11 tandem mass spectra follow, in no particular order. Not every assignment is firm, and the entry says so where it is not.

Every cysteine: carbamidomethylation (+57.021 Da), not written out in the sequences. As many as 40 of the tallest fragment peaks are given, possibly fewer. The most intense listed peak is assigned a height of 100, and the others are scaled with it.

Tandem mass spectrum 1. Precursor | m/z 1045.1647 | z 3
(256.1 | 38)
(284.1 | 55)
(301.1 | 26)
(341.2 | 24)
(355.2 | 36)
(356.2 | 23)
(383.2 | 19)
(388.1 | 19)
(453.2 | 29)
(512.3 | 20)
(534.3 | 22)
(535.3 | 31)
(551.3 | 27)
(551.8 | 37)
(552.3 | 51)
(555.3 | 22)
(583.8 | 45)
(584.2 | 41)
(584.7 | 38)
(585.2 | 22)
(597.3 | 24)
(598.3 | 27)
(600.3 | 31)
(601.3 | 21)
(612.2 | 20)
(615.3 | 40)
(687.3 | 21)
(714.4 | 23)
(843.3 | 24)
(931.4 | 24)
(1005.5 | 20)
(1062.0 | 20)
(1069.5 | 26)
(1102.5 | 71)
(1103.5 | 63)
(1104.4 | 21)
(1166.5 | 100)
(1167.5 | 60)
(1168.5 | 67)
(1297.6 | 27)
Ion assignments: 615.3: y5 | 714.4: y6 +V | 843.3: y7 +E | 1069.5: y9 +PE | 535.3: y9++ | 1166.5: y10 +P | 583.8: y10++ | 341.2: b3 +NLL | 600.3: b6 +GMA | 597.3: y5-H2O | 512.3: b5-NH3 | 1167.5: y10 isotope
Hits:
  NLLGMAIEAGELEDPWVEPPEEVYGM(ox)TK - 90%
PTMs: oxidation on M26 | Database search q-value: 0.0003 | Protein match: Argininosuccinate synthase (argG, Q117P0)

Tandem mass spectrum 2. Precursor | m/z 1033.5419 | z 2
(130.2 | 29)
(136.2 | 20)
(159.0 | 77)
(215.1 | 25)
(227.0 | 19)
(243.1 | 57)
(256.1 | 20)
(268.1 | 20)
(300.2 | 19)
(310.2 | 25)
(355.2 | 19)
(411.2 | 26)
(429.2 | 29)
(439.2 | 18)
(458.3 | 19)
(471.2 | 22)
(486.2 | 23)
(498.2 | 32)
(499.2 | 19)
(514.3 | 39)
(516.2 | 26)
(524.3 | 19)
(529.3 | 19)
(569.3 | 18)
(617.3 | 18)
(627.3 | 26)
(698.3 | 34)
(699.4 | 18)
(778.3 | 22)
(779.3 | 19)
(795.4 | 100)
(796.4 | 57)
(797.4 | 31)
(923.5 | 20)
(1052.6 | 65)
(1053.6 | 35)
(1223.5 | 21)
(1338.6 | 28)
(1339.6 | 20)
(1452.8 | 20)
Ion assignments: 310.2: y2 +YK | 514.3: y4 +GF | 627.3: y5 +I | 698.3: y6 +A | 795.4: y7 +P | 923.5: y8 +K | 1223.5: y10 +WN | 1338.6: y11 +D | 243.1: b2 +LE | 429.2: b3 +W | 516.2: b4 +S | 439.2: y3-H2O | 411.2: b3-H2O | 498.2: b4-H2O | 215.1: a2 | 136.2: immonium Y | 159.0: immonium W | 699.4: y6 isotope | 796.4: y7 isotope | 1339.6: y11 isotope
Hits:
  LEWSVLDWNKPAIGFYK - 99%
PTMs: none | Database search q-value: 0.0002 | Protein match: GCN5-related N-acetyltransferase (Tery_4425, Q10WG1)

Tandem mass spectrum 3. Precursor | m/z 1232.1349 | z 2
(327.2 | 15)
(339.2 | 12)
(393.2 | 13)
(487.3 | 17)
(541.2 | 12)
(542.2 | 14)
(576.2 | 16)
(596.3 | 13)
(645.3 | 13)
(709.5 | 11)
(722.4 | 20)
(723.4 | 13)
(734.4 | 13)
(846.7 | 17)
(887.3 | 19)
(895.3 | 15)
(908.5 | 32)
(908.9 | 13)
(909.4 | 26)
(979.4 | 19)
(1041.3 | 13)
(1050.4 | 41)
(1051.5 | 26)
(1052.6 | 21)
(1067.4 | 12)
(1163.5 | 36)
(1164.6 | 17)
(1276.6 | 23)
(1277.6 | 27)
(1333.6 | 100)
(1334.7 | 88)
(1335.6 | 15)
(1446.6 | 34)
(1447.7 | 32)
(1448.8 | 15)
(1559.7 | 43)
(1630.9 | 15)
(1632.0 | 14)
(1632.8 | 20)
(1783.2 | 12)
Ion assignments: 393.2: y3 +FAR | 722.4: y7 | 908.5: y9 +GE | 979.4: y10 +A | 1050.4: y11 +A | 1163.5: y12 +L | 1276.6: y13 +L | 1333.6: y14 +G | 1446.6: y15 +I | 1559.7: y16 +L | 1630.9: y17 +A | 908.9: y18++ +W | 576.2: b6 | 887.3: b9-NH3 | 1051.5: y11 isotope | 1164.6: y12 isotope | 1334.7: y14 isotope | 1447.7: y15 isotope | 1632.0: y17 isotope
Hits:
  STASQTAWALIGLLAAGEGTGNFAR - 99%
PTMs: none | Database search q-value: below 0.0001 | Protein match: Squalene-hopene cyclase (Tery_0727, Q118B5)

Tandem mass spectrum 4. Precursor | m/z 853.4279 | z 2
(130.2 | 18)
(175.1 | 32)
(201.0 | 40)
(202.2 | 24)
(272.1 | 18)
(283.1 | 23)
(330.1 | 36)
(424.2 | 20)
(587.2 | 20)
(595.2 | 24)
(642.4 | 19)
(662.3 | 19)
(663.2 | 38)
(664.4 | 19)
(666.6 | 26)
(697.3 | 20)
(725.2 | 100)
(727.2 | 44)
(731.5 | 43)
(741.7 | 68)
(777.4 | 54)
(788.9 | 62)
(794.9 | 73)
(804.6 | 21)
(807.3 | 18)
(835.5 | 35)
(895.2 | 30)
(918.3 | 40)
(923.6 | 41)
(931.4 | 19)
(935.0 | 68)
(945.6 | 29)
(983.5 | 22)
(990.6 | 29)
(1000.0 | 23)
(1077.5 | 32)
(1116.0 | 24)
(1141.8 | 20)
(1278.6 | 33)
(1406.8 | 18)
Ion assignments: 175.1: y1 +R | 662.3: y6 | 990.6: y9 +TNI | 1077.5: y10 +S | 1278.6: y12 +SN | 1406.8: y13 +Q | 931.4: b9 | 587.2: y11-H2O++ | 283.1: b3-NH3 | 272.1: a3
Hits:
  NANQSNSTNISSLVTR - 90%
PTMs: none | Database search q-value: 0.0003 | Protein match: Thioredoxin domain (Tery_1504, Q115N4)

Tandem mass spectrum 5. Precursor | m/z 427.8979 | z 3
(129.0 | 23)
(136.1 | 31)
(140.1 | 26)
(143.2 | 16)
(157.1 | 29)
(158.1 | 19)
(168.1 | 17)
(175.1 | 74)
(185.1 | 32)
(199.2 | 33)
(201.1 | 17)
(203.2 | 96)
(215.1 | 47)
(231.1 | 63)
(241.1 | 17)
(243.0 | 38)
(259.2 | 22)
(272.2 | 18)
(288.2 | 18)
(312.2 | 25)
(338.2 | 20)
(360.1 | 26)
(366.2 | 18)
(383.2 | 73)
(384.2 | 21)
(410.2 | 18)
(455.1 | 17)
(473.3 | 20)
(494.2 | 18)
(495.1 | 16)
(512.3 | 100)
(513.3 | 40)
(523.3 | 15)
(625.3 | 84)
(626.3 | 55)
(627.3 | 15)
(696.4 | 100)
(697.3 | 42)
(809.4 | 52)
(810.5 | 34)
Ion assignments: 175.1: y1 +R | 312.2: y2 +H | 383.2: y3 +A | 512.3: y4 +E | 625.3: y5 +L | 696.4: y6 +A | 809.4: y7 +L | 231.1: b2 +TE | 360.1: b3 +E | 473.3: b4 +L | 157.1: y1-H2O | 366.2: y3-NH3 | 494.2: y4-H2O | 455.1: b4-H2O | 203.2: a2 | 384.2: y3 isotope | 513.3: y4 isotope | 697.3: y6 isotope | 810.5: y7 isotope
Hits:
  TEELLALEAHR - 99%
PTMs: none | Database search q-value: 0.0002 | Protein match: Oxidoreductase-like (Tery_1914, Q114A5)

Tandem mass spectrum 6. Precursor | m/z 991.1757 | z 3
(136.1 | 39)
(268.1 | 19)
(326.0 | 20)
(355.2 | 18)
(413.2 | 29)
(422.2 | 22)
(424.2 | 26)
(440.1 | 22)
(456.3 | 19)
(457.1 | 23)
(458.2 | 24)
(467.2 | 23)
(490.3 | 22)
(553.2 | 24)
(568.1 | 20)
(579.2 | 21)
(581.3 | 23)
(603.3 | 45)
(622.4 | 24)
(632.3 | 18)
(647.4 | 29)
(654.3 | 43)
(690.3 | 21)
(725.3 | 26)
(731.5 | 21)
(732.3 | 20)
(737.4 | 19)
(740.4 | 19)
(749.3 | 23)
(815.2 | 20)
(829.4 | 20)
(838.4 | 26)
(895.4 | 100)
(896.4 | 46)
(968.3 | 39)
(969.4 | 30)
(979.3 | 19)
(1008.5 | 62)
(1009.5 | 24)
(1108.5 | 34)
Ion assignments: 553.2: y4 | 654.3: y5 +T | 725.3: y6 +A | 838.4: y7 +L | 895.4: y8 +G | 1008.5: y9 +I | 829.4: y15++ | 458.2: b5 | 737.4: b15++ | 268.1: b3-H2O | 440.1: b5-H2O | 603.3: b6-H2O | 690.3: a7 | 136.1: immonium Y | 896.4: y8 isotope | 1009.5: y9 isotope
Hits:
  ATITAYPNAPDLSASDYLVIGLATCFVK - 90%
PTMs: only the fixed ones | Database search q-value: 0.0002 | Protein match: Uncharacterized protein (Tery_3895, Q10XU4)

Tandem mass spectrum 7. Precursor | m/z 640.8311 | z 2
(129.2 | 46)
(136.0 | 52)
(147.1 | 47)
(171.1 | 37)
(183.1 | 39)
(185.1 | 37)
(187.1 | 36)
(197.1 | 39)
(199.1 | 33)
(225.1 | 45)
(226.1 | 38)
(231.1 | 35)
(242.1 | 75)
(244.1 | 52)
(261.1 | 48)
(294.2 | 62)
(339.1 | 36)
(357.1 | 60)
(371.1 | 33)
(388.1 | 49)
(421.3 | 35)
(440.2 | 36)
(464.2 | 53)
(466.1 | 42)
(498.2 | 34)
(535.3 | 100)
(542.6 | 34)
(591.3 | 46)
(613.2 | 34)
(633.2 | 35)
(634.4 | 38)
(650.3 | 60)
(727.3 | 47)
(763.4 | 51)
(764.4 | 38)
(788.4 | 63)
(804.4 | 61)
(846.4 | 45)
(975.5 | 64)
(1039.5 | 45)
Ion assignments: 147.1: y1 +K | 294.2: y2 +F | 464.2: y4 +GI | 535.3: y5 +A | 650.3: y6 +D | 763.4: y7 +I | 1039.5: y9 +EM(ox) | 242.1: b2 +LQ | 371.1: b3 +E | 225.1: b2-NH3
Hits:
  LQEM(ox)IDAGIFK - 99%
PTMs: oxidation on M4 | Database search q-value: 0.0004 | Protein match: Uncharacterized protein (Tery_0869, Q117Q0)

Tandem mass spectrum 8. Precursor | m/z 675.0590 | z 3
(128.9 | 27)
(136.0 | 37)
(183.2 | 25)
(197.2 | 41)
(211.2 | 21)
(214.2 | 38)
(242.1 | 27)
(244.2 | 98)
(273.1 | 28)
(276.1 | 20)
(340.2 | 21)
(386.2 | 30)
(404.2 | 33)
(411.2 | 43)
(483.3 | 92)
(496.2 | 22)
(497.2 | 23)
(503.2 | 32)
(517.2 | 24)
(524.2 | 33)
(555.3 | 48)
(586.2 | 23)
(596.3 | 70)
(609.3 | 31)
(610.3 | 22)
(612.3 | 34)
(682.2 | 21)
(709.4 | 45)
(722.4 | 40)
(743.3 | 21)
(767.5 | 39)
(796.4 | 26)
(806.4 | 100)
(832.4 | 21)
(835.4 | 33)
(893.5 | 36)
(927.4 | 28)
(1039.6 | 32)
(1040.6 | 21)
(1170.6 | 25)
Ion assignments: 244.2: y2 +PK | 767.5: y7 | 1039.6: y10 +SGK | 1170.6: y11 +M | 586.2: y11++ | 242.1: b2 +QI | 386.2: b4 +GS | 340.2: y3-NH3 | 496.2: b5-H2O | 497.2: b5-NH3 | 609.3: b6-H2O | 722.4: b7-H2O | 214.2: a2 | 1040.6: y10 isotope
Hits:
  QIGSQLLIMSGKPIEAIPK - 90%
PTMs: none | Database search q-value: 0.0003 | Protein match: Deoxyribodipyrimidine photo-lyase (Tery_1113, Q116U8)

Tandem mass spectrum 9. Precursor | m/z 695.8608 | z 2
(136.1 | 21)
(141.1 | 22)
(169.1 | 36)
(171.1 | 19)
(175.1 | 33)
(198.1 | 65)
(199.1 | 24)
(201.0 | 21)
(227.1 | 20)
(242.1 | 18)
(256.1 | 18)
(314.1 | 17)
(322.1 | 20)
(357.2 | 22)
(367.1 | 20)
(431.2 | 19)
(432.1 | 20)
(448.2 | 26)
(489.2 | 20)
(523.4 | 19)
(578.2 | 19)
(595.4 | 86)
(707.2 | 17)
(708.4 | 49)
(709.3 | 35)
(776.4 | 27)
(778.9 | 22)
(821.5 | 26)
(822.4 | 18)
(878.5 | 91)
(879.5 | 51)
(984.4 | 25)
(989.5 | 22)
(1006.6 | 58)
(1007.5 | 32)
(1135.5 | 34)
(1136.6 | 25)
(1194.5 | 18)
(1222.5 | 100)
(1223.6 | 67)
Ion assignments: 175.1: y1 +R | 448.2: y3 +LC | 595.4: y4 +F | 708.4: y5 +I | 821.5: y6 +L | 878.5: y7 +G | 1006.6: y8 +Q | 1135.5: y9 +E | 1222.5: y10 +S | 169.1: b2 +AP | 256.1: b3 +S | 578.2: y4-NH3 | 989.5: y8-NH3 | 367.1: b4-H2O | 141.1: a2 | 357.2: a4 | 879.5: y7 isotope | 1007.5: y8 isotope | 1136.6: y9 isotope | 1223.6: y10 isotope
Hits:
  APSEQGLIFLCR - 99%
PTMs: only the fixed ones | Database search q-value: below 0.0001 | Protein match: Tocopherol cyclase (Tery_1802, Q114L4)

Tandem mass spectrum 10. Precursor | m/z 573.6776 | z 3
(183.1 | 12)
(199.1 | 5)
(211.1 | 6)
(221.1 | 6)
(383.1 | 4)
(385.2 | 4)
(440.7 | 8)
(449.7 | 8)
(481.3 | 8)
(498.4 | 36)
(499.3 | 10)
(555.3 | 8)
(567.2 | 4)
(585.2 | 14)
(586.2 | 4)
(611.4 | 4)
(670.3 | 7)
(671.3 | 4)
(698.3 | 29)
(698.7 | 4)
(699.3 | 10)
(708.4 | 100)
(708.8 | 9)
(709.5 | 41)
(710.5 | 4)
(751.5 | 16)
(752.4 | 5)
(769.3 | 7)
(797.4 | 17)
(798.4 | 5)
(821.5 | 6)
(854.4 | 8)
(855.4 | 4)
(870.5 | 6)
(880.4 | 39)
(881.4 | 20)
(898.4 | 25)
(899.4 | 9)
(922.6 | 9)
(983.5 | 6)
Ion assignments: 498.4: y4 | 708.4: y6 +PL | 821.5: y7 +I | 922.6: y8 +T | 383.1: b3 +RPE | 585.2: b5 +DS | 698.3: b6 +L | 797.4: b7 +V | 898.4: b8 +T | 449.7: b8++ | 481.3: y4-NH3 | 183.1: b3-H2O++ | 567.2: b5-H2O | 880.4: b8-H2O | 440.7: b8-H2O++ | 670.3: a6 | 499.3: y4 isotope | 586.2: b5 isotope | 798.4: b7 isotope | 881.4: b8-H2O isotope | 899.4: b8 isotope
Hits:
  RPEDSLVTIPLPIIR - 99%
PTMs: none | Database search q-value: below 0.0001 | Protein match: Uncharacterized protein (Tery_1744, Q114S0)

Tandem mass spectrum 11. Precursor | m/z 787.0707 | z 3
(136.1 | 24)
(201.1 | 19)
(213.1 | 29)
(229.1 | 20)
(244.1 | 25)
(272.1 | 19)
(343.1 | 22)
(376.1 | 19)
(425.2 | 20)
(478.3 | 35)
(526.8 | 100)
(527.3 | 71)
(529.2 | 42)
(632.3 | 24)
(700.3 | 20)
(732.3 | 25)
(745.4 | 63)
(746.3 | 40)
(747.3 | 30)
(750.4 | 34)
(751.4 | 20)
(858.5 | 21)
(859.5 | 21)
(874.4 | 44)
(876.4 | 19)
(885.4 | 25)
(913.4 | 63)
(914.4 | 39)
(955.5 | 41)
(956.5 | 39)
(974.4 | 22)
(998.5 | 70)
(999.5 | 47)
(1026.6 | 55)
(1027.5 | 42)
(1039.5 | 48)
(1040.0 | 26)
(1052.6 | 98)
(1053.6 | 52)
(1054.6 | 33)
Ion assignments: 632.3: y5 | 745.4: y6 +L | 874.4: y7 +E | 998.5: b9 | 999.5: b9 isotope
Hits:
  ELNQTVLAEVTSTVELNENQK - 60%

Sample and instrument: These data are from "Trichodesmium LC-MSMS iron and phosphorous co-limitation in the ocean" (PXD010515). Organism: Trichodesmium erythraeum IMS101. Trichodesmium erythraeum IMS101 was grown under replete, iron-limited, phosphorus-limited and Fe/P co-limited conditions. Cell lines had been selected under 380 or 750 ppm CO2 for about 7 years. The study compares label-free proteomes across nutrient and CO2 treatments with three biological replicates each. Recorded for this sample: strain: IMS101. Protease used: trypsin. Spectra from Orbitrap Fusion. Expect fragment mass errors of up to 0.5 m/z.